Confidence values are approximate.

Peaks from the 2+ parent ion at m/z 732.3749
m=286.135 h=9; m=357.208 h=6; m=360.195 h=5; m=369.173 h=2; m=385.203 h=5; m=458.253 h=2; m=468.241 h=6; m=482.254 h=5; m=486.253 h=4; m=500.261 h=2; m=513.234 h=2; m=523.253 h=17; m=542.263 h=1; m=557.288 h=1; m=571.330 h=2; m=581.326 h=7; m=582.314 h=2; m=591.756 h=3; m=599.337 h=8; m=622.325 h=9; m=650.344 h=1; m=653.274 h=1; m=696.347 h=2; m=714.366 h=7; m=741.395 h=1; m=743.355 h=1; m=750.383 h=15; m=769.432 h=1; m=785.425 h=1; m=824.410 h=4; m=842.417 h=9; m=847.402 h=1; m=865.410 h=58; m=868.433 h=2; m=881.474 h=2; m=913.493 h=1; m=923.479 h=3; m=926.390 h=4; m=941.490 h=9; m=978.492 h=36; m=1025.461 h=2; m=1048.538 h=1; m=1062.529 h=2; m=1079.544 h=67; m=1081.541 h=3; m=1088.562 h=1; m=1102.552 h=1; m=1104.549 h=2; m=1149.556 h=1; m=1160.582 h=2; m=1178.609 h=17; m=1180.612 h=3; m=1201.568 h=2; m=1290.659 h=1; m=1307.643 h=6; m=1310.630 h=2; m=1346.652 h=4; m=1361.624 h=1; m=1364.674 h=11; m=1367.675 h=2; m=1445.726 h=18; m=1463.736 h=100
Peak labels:
ion	m/z
y4+	360.20
y5+ +Y	523.25
y6+ +V	622.33
y7+ +Q	750.38
y8+ +D	865.41
y9+ +L	978.49
y10+ +T	1079.54
y11+ +V	1178.61
y12+ +E	1307.64
y13+ +G	1364.67
b3+ +VGE	286.14
b4+ +V	385.20
b5+ +T	486.25
b6+ +L	599.34
b7+ +D	714.37
b8+ +Q	842.42
b9+ +V	941.49
b10+ +Y	1104.55
y8-H2O+	847.40
y10-NH3+	1062.53
y11-H2O+	1160.58
y13-H2O+	1346.65
b5-H2O+	468.24
b6-H2O+	581.33
b7-H2O+	696.35
b8-H2O+	824.41
b9-H2O+	923.48
b12-NH3+	1201.57
a4+	357.21
a9+	913.49
parent+	1463.74
Likeliest peptide: VGEVTLDQVYGGAR
Chance of being right: 0.99
Close rivals: nothing close
Formula: C63H102N18O22 | Calculated monoisotopic mass: 1462.7416 Da | Precursor error: -4.3 ppm | Matched intensity: 85% | Bond coverage: 10 of 13 | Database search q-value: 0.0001 | Neutral mass: 1462.735 Da | Stretches of unproven order: G11-R14

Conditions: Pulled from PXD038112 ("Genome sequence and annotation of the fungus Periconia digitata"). The sample derives from Periconia digitata. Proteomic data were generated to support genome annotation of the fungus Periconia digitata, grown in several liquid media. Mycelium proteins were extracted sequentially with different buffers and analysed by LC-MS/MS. Proteolytic enzyme: trypsin. Spectrometer: timsTOF Pro.